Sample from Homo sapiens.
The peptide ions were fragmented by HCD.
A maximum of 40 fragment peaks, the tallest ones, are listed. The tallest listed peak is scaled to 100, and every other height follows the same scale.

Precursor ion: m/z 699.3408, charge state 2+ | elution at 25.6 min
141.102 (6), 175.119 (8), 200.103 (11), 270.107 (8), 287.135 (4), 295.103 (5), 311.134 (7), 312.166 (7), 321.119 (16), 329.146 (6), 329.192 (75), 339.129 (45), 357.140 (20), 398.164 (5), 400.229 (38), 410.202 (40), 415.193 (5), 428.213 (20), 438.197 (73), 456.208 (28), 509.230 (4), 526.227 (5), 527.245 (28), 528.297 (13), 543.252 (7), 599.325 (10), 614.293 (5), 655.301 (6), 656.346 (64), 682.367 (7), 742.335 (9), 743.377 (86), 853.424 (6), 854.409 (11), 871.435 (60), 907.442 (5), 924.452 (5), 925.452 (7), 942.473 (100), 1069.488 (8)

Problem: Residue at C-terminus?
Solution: Arginine, symbol R.

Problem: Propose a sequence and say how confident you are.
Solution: [-17.0265]-QGTSVAQSGAQAPGR (prob. 99%)

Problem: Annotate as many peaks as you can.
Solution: y1 = 175.119; internal AQ = 200.103; b3 = 270.107; internal AQS = 287.135; y3-NH3 = 312.166; a4 = 329.146; y3 = 329.192; b4-H2O = 339.129; b4 = 357.140; y4 = 400.229; a5 = 428.213; b5-H2O = 438.197; b5 = 456.208; b6-H2O = 509.230; b6 = 527.245; y6 = 599.325; b7 = 655.301; y7 = 656.346; b8 = 742.335; y8 = 743.377; y9-H2O = 853.424; y9-NH3 = 854.409; y9 = 871.435; y10-NH3 = 925.452; y10 = 942.473; b12 = 1069.488